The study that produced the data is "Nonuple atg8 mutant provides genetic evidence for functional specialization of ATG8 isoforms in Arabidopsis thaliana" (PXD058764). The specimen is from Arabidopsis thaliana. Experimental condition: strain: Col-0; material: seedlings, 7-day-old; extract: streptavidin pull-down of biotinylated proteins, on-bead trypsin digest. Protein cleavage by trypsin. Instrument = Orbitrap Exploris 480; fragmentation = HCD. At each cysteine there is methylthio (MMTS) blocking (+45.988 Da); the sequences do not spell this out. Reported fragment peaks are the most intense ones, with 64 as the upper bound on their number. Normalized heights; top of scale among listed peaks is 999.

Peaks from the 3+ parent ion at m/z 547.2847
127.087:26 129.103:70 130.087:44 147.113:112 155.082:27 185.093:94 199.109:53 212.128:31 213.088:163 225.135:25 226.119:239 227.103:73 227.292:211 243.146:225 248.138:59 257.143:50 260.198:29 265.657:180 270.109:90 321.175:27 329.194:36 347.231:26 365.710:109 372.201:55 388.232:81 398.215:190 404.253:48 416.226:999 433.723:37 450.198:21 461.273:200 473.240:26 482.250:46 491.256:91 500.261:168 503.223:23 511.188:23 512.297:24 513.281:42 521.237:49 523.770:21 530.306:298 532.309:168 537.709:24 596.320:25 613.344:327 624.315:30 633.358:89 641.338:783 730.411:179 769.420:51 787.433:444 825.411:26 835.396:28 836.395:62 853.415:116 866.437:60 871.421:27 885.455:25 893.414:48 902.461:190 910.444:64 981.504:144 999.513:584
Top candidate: RATSPQPDGPTAGGSLK
Confidence: 0.99
Mods: none | Chemical formula: C68H114N22O25 | Monoisotopic mass: 1638.8325 Da | Precursor error: -0.2 ppm | Explained intensity: 80% | Bond coverage: 14 of 16 | Termini: one end was not made by the enzyme
Interpreted peaks:
127.087 26 internal GP-CO
129.103 70 y1-H2O+
130.087 44 y1-NH3+
147.113 112 y1+
155.082 27 internal GP
185.093 94 internal SP
199.109 53 internal PT
212.128 31 n/a
213.088 163 internal PD
225.135 25 n/a
226.119 239 internal PQ
227.103 73 n/a
227.292 211 n/a
243.146 225 n/a
248.138 59 b5-H2O++
257.143 50 b5++
260.198 29 y2+
265.657 180 n/a
270.109 90 internal PDG
321.175 27 b6++
329.194 36 b3+
347.231 26 y3+
365.710 109 y8++
372.201 55 n/a
388.232 81 a4+
398.215 190 b4-H2O+
404.253 48 y4+
416.226 999 b4+
433.723 37 n/a
450.198 21 n/a
461.273 200 y5+
473.240 26 n/a
482.250 46 n/a
491.256 91 y11-H2O++
500.261 168 y11++
503.223 23 n/a
511.188 23 n/a
512.297 24 n/a
513.281 42 b5+
521.237 49 n/a
523.770 21 n/a
530.306 298 n/a
532.309 168 y6+
537.709 24 n/a
596.320 25 n/a
613.344 327 a6+
624.315 30 b6-NH3+
633.358 89 y7+
641.338 783 b6+
730.411 179 y8+
769.420 51 y9-H2O+
787.433 444 y9+
825.411 26 n/a
835.396 28 n/a
836.395 62 b8-NH3+
853.415 116 b8+
866.437 60 n/a
871.421 27 n/a
885.455 25 n/a
893.414 48 b9-NH3+
902.461 190 y10+
910.444 64 b9+
981.504 144 y11-H2O+
999.513 584 y11+